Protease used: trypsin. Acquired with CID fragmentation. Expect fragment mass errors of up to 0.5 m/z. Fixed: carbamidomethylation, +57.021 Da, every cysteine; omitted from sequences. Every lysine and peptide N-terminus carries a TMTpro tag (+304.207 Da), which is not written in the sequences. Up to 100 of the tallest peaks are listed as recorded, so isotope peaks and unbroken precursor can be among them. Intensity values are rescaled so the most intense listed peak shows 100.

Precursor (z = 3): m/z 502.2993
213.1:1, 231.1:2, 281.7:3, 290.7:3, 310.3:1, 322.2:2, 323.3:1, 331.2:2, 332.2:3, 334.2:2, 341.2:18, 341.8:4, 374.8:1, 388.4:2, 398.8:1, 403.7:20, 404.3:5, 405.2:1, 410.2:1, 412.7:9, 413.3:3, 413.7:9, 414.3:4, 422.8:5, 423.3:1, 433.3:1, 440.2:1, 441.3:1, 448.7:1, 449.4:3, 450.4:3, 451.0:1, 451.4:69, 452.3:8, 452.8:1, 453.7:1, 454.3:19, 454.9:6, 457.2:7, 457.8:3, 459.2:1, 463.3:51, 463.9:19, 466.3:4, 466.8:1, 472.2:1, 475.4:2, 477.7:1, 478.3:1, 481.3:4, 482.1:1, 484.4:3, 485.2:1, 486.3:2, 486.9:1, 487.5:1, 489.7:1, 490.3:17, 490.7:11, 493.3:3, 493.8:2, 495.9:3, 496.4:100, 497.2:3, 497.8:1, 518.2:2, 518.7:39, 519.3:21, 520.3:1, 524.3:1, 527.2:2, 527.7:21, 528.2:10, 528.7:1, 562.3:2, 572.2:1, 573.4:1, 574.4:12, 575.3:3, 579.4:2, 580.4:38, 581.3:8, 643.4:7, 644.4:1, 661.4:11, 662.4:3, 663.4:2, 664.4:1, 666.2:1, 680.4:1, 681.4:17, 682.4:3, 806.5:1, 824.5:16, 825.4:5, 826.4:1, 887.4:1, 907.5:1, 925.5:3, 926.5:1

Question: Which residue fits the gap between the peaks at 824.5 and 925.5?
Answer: A difference of 101.0 is observed; it matches threonine (T), residue mass 101.0.

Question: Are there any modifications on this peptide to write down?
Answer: None to report.

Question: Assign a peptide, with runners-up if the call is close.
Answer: GIVSYTEK - firm

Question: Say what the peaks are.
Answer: 451.4 y1, 580.4 y2, 290.7 y2^2+, 681.4 y3, 341.2 y3^2+, 422.8 y4^2+, 466.3 y5^2+, 475.4 b2, 574.4 b3, 661.4 b4, 824.5 b5, 412.7 b5^2+, 925.5 b6, 463.3 b6^2+, 527.7 b7^2+, 413.7 y4-18^2+, 643.4 b4-18, 322.2 b4-18^2+, 403.7 b5-18^2+, 454.3 b6-18^2+, 518.7 b7-18^2+, 496.4 parent-18^3+, 452.3 y1 iso1, 575.3 b3 iso1, 581.3 y2 iso1, 644.4 b4-18 iso1, 662.4 b4 iso1, 682.4 y3 iso1, 825.4 b5 iso1, 926.5 b6 iso1

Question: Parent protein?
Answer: Prolyl endopeptidase-like (PREPL, Q4J6C6), residues 652 to 659.

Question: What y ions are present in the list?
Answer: y1, y2, y3, y4 and y5.